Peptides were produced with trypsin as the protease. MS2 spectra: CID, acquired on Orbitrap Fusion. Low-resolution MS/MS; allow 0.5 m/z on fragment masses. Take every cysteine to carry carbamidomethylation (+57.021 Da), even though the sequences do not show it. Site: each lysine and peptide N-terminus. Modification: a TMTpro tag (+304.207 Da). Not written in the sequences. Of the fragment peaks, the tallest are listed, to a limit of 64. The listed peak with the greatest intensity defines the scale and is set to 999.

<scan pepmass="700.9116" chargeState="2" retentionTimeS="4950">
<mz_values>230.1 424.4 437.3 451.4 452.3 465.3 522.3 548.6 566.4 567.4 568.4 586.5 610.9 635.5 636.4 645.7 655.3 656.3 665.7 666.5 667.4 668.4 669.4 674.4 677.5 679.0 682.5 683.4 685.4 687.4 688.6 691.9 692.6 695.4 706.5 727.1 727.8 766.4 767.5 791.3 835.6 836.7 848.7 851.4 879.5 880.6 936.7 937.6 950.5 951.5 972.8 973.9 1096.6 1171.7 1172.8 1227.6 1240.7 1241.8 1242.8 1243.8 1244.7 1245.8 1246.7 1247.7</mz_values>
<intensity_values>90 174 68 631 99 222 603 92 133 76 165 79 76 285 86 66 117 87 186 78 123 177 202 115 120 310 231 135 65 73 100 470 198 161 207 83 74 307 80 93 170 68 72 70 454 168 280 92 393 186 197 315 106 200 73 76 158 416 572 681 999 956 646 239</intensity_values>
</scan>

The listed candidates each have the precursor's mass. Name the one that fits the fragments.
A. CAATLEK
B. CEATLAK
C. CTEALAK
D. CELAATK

Result: C, CTEALAK. Counting the matched b and y ions gives 4 for A, 9 for B, 12 for C and 4 for D.

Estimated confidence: 99%
Peak labels: 437.3 -> a1; 451.4 -> y1; 452.3 -> y1 isotope; 465.3 -> b1; 522.3 -> y2; 566.4 -> b2; 635.5 -> y3; 636.4 -> y3 isotope; 667.4 -> a3; 691.9 -> precursor-18^2; 695.4 -> b3; 706.5 -> y4; 766.4 -> b4; 767.5 -> b4 isotope; 835.6 -> y5; 836.7 -> y5 isotope; 851.4 -> a5; 879.5 -> b5; 880.6 -> b5 isotope; 936.7 -> y6; 937.6 -> y6 isotope; 950.5 -> b6; 951.5 -> b6 isotope